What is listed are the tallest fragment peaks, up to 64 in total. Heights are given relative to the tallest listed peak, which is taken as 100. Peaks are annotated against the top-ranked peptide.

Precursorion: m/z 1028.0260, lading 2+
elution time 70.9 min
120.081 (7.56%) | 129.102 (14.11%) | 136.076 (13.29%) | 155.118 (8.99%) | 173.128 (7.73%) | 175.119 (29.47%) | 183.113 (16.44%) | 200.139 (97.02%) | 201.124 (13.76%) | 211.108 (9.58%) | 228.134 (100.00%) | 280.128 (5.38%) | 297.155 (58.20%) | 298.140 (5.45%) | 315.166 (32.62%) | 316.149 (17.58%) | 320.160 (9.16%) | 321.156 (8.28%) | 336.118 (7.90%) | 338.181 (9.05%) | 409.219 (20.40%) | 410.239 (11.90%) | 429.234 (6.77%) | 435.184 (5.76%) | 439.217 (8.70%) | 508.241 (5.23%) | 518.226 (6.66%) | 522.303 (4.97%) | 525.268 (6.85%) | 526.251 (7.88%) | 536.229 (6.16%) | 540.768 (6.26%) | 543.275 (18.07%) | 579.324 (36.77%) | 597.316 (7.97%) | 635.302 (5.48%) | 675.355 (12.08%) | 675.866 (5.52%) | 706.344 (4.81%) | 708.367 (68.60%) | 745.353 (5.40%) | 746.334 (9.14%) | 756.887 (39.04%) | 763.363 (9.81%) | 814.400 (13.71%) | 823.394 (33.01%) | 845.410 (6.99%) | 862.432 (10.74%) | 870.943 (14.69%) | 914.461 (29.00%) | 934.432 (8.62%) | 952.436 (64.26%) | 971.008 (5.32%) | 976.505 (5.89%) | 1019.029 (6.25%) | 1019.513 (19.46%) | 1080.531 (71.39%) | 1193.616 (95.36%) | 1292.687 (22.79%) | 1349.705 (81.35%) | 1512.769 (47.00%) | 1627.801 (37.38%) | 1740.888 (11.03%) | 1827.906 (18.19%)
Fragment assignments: 175.119 -> y_1, 338.181 -> y_2, 409.219 -> y_3, 522.303 -> y_4, 579.324 -> y_5, 708.367 -> y_6, 823.394 -> y_7, 952.436 -> y_8, 1080.531 -> y_9, 540.768 -> y_9++, 1193.616 -> y_10, 597.316 -> y_10++, 1292.687 -> y_11, 1349.705 -> y_12, 675.355 -> y_12++, 1512.769 -> y_13, 756.887 -> y_13++, 1627.801 -> y_14, 814.400 -> y_14++, 1740.888 -> y_15, 870.943 -> y_15++, 1827.906 -> y_16, 914.461 -> y_16++, 971.008 -> y_17++, 228.134 -> b_2, 315.166 -> b_3, 543.275 -> b_5, 706.344 -> b_6, 763.363 -> b_7, 862.432 -> b_8, 321.156 -> y_2-NH3, 934.432 -> y_8-H2O, 211.108 -> b_2-NH3, 297.155 -> b_3-H2O, 298.140 -> b_3-NH3, 410.239 -> b_4-H2O, 525.268 -> b_5-H2O, 526.251 -> b_5-NH3, 745.353 -> b_7-H2O, 746.334 -> b_7-NH3, 845.410 -> b_8-NH3, 200.139 -> a_2, 1019.513 -> parent-NH3++, 173.128 -> internal-LS-CO, 183.113 -> internal-LS-H2O, 201.124 -> internal-LS, 316.149 -> internal-SLD, 320.160 -> internal-YGV, 336.118 -> internal-DYG, 429.234 -> internal-LSLD, 435.184 -> internal-DYGV, 136.076 -> imm. Y
Ranked matches:
- NLSLDYGVLKEDEGIAYR: 99%
Modified residues: none | Bond coverage: 17 of 17 | Source protein: Peroxiredoxin-2 (PRDX2, P52552) | Residues: 71-88 | Observed mass: 2054.037 Da | Order not shown by the fragments: none

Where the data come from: Source species: Sus scrofa domesticus. Sample details: strain: primary endometrial cells; material: extracellular vesicles from cell culture medium; medium: DMEM without fetal bovine serum. Digested with trypsin. Instrument for these spectra: Q Exactive.